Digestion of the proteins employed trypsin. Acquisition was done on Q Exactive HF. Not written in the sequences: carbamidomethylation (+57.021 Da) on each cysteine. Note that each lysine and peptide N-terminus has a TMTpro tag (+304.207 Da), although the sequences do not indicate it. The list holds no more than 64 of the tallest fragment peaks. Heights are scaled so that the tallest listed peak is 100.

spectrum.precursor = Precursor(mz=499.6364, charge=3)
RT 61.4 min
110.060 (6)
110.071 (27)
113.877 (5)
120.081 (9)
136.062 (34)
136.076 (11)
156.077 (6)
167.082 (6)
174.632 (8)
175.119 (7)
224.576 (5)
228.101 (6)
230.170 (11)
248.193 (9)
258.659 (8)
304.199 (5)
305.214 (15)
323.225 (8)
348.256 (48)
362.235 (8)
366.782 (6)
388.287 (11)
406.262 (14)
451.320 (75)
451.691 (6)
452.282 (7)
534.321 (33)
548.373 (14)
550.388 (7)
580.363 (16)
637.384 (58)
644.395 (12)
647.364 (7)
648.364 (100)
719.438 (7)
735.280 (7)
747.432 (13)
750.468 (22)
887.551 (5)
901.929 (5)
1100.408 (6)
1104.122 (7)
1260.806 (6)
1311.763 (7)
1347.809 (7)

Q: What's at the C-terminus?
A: Lysine, K.

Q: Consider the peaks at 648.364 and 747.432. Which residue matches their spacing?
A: Here the gap is 99.068, a match for valine (V) with its residue mass of 99.068.

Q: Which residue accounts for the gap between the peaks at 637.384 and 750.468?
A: Observed difference: 113.084. Matching residue: leucine or isoleucine (L/I). Residue mass: 113.084.

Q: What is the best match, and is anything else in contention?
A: {"TQNVLGEK": "firm"}

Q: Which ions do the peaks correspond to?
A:
y1 451.320
y2 580.363
y3 637.384
y4 750.468
b1 406.262
b2 534.321
b3 648.364
b4 747.432
a4 719.438
intact tag 305.214

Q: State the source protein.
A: Small ribosomal subunit protein uS3 (Rps3, P62909), residues 55 to 62; number of other genes with the same peptide: 2.

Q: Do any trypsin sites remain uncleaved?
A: No, none.

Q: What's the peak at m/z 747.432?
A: m/z 747.432 represents b4, namely the first 4 residues (TQNV), charge 1+.